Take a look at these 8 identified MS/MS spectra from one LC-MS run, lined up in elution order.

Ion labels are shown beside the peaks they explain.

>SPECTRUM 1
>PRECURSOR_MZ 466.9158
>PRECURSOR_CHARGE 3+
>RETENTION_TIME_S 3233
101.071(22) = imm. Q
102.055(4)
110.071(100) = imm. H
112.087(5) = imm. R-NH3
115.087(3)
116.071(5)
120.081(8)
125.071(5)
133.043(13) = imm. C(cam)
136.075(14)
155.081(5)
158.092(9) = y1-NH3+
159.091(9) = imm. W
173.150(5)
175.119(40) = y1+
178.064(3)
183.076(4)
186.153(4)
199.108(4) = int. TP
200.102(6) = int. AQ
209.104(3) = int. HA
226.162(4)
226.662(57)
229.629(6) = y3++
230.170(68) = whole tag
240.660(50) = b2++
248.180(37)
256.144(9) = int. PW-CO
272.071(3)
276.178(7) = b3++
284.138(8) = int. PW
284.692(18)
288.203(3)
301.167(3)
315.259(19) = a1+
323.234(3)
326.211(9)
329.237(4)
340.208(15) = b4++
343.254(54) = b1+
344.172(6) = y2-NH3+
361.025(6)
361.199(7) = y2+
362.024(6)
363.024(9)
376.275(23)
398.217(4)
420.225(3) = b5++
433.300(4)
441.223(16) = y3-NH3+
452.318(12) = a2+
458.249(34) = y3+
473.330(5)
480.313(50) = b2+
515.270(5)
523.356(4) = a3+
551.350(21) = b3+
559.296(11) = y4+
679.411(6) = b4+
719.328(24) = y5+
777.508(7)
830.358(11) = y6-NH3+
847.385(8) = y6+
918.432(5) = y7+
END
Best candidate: (tmt)-LHAQC(cam)TPWR via the M+1 peak
Assignment confidence: very high, 99%
Monoisotopic mass: 1396.7237 Da | Explained intensity: 71% | Neutral mass: 1397.726 Da (M+1 peak) | Order not shown by the fragments: none

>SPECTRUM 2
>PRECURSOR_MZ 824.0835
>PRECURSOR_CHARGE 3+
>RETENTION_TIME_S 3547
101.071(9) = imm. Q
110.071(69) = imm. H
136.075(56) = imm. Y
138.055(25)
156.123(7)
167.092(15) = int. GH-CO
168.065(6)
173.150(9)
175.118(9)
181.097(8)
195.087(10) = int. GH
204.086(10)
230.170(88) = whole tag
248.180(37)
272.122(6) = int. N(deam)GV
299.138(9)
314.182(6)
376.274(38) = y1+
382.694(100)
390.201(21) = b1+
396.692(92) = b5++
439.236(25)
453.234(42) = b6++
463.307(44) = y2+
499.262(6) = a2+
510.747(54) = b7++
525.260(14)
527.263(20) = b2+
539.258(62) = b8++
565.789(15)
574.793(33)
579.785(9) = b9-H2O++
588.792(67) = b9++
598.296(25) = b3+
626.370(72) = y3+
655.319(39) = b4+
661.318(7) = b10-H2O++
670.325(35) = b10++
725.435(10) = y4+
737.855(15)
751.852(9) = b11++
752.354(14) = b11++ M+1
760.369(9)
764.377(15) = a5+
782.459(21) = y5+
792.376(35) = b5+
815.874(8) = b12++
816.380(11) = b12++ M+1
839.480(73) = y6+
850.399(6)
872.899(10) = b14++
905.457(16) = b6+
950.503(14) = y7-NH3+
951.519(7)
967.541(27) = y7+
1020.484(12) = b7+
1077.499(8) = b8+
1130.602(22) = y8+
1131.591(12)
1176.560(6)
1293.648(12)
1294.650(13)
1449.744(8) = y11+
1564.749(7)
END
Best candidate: (tmt)-C(cam)HAGHLN(deam)GVYYQGGVYSK(tmt) via the M+1 peak
Assignment confidence: high, 90%
Monoisotopic mass: 2468.2313 Da | Explained intensity: 75% | Neutral mass: 2469.229 Da (M+1 peak) | Order not shown by the fragments: none

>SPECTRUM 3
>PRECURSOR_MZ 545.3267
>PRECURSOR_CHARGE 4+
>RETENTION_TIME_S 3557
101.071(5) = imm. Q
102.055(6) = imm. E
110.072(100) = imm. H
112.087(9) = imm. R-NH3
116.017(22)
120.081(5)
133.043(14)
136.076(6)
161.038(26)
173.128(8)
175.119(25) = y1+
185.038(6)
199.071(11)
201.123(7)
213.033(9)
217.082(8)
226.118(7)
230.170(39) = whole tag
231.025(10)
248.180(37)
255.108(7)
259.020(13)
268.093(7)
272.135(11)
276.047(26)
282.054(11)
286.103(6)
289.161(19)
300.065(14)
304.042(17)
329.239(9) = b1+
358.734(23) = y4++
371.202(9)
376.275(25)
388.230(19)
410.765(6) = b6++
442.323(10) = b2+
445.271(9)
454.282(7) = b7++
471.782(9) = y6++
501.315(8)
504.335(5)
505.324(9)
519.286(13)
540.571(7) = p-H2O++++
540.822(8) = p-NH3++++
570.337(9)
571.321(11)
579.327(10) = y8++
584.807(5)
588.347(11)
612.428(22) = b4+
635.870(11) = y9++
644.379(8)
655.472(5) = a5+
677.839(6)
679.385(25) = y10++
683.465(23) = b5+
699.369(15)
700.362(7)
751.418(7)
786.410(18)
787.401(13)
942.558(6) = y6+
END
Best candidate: (tmt)-VLLGAHSLSQPEPSK(tmt)R via the M+1 peak
Assignment confidence: very high, 99%
Monoisotopic mass: 2176.2734 Da | Explained intensity: 42% | Neutral mass: 2177.278 Da (M+1 peak) | Order not shown by the fragments: L3-G4, S9-Q10, P11-E12, P13-K15

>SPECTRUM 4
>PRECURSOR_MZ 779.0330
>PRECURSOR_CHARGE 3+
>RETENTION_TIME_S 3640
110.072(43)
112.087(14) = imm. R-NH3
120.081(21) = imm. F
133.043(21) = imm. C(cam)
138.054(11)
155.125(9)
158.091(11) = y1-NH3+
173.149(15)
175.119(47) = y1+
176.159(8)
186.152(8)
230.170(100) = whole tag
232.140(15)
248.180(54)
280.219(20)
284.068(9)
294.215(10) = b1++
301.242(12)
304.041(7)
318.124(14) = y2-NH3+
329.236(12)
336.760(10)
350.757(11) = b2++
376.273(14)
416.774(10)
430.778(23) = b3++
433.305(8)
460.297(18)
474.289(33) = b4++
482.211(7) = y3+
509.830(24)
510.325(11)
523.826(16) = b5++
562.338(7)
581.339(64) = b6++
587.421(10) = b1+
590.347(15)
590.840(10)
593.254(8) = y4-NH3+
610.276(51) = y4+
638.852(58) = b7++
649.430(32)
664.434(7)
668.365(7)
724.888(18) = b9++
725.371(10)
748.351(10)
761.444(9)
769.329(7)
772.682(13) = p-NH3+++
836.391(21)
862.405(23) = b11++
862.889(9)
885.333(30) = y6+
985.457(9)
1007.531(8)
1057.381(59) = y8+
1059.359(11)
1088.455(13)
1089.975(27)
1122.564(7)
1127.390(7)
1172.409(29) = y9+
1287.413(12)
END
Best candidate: (tmt)-K(tmt)LC(cam)SVDN(deam)GDC(cam)DQFC(cam)R via the M+2 peak
Assignment confidence: high, 90%
Monoisotopic mass: 2332.0652 Da | Explained intensity: 55% | Neutral mass: 2334.077 Da (M+2 peak) | Order not shown by the fragments: G8-D9, C10-D11, F13-C14

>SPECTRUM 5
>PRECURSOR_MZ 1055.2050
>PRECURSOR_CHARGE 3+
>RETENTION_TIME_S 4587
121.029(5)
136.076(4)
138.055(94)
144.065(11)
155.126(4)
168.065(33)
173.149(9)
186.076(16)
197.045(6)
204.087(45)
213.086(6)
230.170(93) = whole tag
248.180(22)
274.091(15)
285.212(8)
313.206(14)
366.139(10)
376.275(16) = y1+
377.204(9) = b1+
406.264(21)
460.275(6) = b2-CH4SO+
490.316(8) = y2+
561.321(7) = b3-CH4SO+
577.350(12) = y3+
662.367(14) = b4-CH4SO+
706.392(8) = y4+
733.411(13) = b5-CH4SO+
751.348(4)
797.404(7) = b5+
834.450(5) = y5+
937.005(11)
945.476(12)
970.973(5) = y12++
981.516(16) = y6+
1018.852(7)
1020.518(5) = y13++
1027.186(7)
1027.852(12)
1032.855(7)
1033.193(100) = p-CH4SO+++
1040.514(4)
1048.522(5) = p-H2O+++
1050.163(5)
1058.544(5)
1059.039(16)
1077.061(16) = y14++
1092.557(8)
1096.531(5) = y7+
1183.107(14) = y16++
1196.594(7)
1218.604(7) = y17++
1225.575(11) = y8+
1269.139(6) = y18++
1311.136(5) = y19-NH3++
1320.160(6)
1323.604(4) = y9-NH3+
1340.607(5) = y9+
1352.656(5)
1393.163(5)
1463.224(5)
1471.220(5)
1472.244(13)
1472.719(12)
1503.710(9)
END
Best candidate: (tmt)-M(ox)FTTAPDLVNK(tmt)EDEDFQESNK(tmt) via the M+2 peak
Assignment confidence: very high, 99%
Monoisotopic mass: 3160.5843 Da | Explained intensity: 45% | Neutral mass: 3162.593 Da (M+2 peak) | Order not shown by the fragments: F2-T3, P6-D7, N10-E12

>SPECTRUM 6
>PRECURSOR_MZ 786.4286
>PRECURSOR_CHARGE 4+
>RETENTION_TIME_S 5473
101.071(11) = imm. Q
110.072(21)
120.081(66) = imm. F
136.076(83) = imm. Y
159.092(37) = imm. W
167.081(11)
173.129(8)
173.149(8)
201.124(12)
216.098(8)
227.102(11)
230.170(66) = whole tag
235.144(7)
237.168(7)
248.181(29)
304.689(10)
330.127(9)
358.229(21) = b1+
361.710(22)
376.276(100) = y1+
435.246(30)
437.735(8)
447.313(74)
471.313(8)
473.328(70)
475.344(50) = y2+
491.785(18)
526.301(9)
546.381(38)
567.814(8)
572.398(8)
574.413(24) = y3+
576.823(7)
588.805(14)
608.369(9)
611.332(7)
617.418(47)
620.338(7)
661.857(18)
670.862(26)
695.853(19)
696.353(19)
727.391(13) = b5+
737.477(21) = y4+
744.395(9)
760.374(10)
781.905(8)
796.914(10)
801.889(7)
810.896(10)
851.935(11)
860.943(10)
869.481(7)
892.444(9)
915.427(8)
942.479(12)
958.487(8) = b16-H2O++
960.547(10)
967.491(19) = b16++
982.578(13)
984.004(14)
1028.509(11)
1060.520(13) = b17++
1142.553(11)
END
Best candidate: (tmt)-QPNSAFAAFQNRPSSTWLTAYVVK(tmt) via the M+1 peak
Assignment confidence: high, 90%
Monoisotopic mass: 3140.6813 Da | Explained intensity: 41% | Neutral mass: 3141.685 Da (M+1 peak) | Order not shown by the fragments: P2-A5, F6-T16, L18-A20

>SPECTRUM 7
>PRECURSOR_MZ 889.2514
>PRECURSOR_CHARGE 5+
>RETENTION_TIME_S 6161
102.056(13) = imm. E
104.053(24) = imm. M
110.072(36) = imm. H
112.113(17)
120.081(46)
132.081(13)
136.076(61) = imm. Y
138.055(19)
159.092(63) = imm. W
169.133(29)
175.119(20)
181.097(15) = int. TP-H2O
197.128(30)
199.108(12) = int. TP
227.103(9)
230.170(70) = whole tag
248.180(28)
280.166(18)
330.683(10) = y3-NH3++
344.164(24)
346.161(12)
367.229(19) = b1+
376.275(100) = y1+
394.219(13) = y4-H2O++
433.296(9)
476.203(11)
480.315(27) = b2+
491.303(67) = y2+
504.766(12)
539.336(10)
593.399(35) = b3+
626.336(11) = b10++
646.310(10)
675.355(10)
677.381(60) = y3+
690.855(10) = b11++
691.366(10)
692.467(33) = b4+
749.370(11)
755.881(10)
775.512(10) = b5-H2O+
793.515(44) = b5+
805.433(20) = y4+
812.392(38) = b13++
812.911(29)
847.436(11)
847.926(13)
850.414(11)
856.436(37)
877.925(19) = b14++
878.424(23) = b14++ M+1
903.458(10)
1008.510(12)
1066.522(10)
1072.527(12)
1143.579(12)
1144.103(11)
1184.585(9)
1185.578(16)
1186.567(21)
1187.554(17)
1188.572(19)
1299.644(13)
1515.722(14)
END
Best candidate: (tmt)-HLIVTPSGC(cam)GEQN(deam)MIGMTPTVIALHYLDQTEQWDK(tmt)
Assignment confidence: high, 85%
Close rivals: (tmt)-HLIVTPSGC(cam)GEQ(deam)NMIGMTPTVIALHYLDQTEQWDK(tmt) (very low, 5%)
The peaks do not settle the modification site.
Monoisotopic mass: 4441.2162 Da | Explained intensity: 57% | Neutral mass: 4441.221 Da | Order not shown by the fragments: P6-G10, Q12-N13, I15-E31

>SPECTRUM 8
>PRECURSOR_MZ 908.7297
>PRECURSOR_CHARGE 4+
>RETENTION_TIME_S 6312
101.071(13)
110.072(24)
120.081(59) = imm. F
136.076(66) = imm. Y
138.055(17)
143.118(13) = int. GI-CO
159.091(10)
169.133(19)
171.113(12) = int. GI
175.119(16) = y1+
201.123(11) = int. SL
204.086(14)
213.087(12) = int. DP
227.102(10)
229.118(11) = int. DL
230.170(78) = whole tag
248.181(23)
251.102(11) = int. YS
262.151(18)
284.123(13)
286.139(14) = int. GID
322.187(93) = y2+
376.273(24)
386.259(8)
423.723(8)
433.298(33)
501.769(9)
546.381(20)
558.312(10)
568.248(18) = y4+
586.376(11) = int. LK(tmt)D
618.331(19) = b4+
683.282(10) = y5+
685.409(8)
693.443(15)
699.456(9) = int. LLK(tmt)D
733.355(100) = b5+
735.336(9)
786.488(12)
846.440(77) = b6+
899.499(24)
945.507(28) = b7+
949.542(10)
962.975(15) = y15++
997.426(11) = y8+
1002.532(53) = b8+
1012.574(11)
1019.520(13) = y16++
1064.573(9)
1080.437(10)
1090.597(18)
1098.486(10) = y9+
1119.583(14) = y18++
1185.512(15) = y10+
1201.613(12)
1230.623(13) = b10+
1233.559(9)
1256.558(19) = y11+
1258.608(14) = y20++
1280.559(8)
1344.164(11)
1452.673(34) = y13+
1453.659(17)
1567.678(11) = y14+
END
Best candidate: (tmt)-SSVDDLVGIDYSLLK(tmt)DPVASTSNLDMDFR via the M+1 peak
Assignment confidence: high, 90%
Monoisotopic mass: 3629.8540 Da | Explained intensity: 66% | Neutral mass: 3630.890 Da (M+1 peak) | Order not shown by the fragments: S1-D4, S12-L13, P17-V18, S22-L24, M26-D27

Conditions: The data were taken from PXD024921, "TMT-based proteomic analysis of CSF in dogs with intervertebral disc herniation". The analysed material came from Canis lupus familiaris. Experimental condition: material: cerebrospinal fluid; multiplexed groups: intervertebral disc herniation and healthy control, with pooled internal standard. Cleavage enzyme: trypsin. Which instrument? Q Exactive Plus.